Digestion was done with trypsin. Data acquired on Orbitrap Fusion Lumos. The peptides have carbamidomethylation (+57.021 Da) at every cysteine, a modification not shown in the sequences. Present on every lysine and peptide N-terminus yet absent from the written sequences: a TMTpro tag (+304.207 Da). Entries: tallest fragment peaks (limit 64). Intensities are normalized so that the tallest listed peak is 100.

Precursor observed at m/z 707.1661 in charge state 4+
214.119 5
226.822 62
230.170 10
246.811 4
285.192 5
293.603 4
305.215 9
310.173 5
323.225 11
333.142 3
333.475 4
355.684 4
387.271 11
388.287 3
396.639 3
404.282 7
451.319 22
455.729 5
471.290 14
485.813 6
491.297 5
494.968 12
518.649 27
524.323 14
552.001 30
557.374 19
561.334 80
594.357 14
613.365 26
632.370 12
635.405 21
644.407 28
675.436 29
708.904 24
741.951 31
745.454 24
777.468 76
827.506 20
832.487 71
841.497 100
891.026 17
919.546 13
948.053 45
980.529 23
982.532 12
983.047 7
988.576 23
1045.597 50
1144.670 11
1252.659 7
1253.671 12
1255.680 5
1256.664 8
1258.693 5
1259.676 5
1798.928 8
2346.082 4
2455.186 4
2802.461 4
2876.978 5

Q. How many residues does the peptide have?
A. A total of 21 residues.

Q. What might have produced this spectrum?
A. RKEFIEAAQVGGVSTSGIVIR
Certainty: 99%

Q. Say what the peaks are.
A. int(VGG) (214.119); cleaved tag (305.215); int(STSG) (333.142); y3 (387.271); b6 3+ (471.290); b7 3+ (494.968); b8 3+ (518.649); y5 (557.374); b9 3+ (561.334); b10 3+ (594.357); b11 3+ (613.365); b12 3+ (632.370); y6 (644.407); b7 2+ (741.951); y7 (745.454); b8 2+ (777.468); y8 (832.487); b9 2+ (841.497); b10 2+ (891.026); b11 2+ (919.546); b12 2+ (948.053); y10 (988.576); y11 (1045.597); y12 (1144.670)

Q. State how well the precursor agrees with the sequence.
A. The theoretical m/z is 707.1678, which gives an error of -2.4 ppm.

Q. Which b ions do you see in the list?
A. b6, b7, b8, b9, b10, b11 and b12.